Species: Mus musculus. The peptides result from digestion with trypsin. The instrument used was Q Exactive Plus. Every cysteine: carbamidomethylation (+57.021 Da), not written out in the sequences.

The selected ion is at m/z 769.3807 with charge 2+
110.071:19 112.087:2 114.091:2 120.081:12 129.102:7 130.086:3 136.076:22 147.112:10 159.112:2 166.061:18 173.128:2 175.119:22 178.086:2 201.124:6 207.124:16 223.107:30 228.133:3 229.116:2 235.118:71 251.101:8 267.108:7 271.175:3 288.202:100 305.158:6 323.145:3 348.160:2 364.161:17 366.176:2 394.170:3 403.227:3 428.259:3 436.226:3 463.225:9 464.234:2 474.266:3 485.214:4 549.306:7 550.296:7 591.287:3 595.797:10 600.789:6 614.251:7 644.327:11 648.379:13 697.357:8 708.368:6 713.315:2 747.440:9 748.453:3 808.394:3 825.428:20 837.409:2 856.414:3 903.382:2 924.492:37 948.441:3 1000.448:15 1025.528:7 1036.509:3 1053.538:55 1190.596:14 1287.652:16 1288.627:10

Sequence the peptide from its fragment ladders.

Precursor record: m/z 769.3807 | charge 2+ | neutral mass 1536.747 Da.

The y ladder begins at 19.018 (water plus a proton) and is read from the C-terminus:
y1 175.119: +156.101 = R
y2 288.202: +113.083 = L/I
y3 403.227: +115.025 = D
y4 550.296: +147.069 = F
y5 697.357: +147.061 = F
y6 825.428: +128.071 = Q
y7 924.492: +99.064 = V
y8 1053.538: +129.046 = E
y9 1190.596: +137.058 = H
y10 1287.652: +97.056 = P
From the last y ion up to MH+: 250.10 = a gap that could be S + Y

Starting from a proton (1.007), the b series reads from the N-terminus:
b2 251.101: +250.094 = a gap that could be S + Y
b3 348.160: +97.059 = P
b4 485.214: +137.054 = H
b5 614.251: +129.037 = E
b6 713.315: +99.064 = V

Sequence with mass gaps: [250.094]PHEVQFFDLR. I and L are not distinguished.

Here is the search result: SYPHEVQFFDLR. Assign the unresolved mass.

The gap of 250.094 is SY, calculated 250.095.
The whole peptide comes to 1536.736 Da, against 1536.747 measured.

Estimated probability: 0.90
Matched peaks:
y2	288.20
PH internal	235.12
y8	1053.54
y7	924.49
a2	223.11
Imm-Y	136.08
y1	175.12
y6	825.43
Imm-H	110.07
PHE internal	364.16
PH-CO internal	207.12
y10	1287.65
y9	1190.60
Imm-F	120.08
y10++	644.33
y9++	595.80
b2	251.10
y5	697.36
b5	614.25
HE internal	267.11
y4	550.30
EV-CO internal	201.12
b4	485.21
y3	403.23
y2-NH3	271.18
y8-NH3	1036.51
VQ internal	228.13
PHEVQ internal	591.29
y6-NH3	808.39
b6	713.32
HEV internal	366.18
b3	348.16
EV internal	229.12
Imm-R-NH3	112.09